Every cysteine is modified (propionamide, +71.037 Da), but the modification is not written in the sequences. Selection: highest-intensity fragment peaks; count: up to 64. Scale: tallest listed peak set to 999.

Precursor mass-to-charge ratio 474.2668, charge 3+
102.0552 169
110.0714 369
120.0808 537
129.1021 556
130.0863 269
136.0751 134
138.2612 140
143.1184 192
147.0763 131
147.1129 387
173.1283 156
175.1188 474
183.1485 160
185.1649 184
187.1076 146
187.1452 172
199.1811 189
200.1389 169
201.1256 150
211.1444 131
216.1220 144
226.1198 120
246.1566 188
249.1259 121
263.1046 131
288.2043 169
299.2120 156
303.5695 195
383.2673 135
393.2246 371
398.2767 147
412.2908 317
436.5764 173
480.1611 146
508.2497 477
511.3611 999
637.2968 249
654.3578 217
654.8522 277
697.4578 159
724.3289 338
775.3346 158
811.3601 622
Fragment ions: y1+ (175.1188), y2+ (246.1566), y3+ (393.2246), y4+ (508.2497), y5+ (637.2968), y6+ (724.3289), y7+ (811.3601), b3+ (299.2120), b4+ (412.2908), b5+ (511.3611), b7+ (697.4578), VS internal (187.1076), DF internal (263.1046), GLLV internal (383.2673), imm(E) (102.0552), imm(F) (120.0808)
Best hit: KGLLVVSSEDFAR 99%
Mods: none
Formula: C63H105N17O20
Monoisotopic mass: 1419.7722 Da
Error: +4.5 ppm
Matched intensity: 51%
Bond coverage: 10 of 12
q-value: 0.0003
Order not shown by the fragments: K1-L3

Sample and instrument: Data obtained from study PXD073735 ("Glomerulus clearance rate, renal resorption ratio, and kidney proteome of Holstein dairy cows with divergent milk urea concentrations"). Species of origin: Bos taurus. enzyme=trypsin. Instrument: Q Exactive HF.